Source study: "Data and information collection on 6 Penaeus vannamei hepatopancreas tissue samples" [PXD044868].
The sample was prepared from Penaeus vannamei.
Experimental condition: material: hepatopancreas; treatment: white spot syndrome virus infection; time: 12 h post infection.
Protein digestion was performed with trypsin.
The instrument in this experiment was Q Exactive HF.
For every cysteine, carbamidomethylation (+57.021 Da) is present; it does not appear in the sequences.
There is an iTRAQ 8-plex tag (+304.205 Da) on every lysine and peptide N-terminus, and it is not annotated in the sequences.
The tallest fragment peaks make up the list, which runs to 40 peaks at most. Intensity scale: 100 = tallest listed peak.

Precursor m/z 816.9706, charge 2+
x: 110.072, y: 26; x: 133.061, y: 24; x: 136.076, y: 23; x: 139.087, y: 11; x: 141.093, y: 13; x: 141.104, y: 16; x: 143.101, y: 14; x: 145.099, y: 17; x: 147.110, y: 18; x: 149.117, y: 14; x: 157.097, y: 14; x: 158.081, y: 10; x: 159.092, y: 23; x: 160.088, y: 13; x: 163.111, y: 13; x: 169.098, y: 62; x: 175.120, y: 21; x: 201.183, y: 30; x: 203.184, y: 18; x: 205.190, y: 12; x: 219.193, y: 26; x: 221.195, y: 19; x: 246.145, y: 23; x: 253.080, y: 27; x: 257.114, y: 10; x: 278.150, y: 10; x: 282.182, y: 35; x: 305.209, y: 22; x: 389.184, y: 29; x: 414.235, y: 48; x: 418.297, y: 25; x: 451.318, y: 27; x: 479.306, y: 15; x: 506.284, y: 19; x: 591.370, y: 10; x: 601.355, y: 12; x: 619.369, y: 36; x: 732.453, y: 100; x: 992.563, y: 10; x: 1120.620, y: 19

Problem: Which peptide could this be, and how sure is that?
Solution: GGSILPYQVPALN (prob. 0.99)

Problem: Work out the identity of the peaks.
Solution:
732.453 → b5
414.235 → y4
619.369 → b4
282.182 → int(PAL)
389.184 → int(PYQ)
133.061 → y1
136.076 → imm. Y
246.145 → y2
305.209 → whole tag
506.284 → b3
1120.620 → b8
601.355 → b4-H2O
992.563 → b7
591.370 → a4

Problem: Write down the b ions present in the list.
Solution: b3, b4, b5, b7 and b8.

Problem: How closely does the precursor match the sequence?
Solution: The calculated value is m/z 816.9668, and the resulting error is +4.7 ppm.

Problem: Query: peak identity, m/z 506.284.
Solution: The peak at m/z 506.284 is assigned to b3, which represents the first 3 residues (GGS), charge 1+.

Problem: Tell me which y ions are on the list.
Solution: y1, y2 and y4.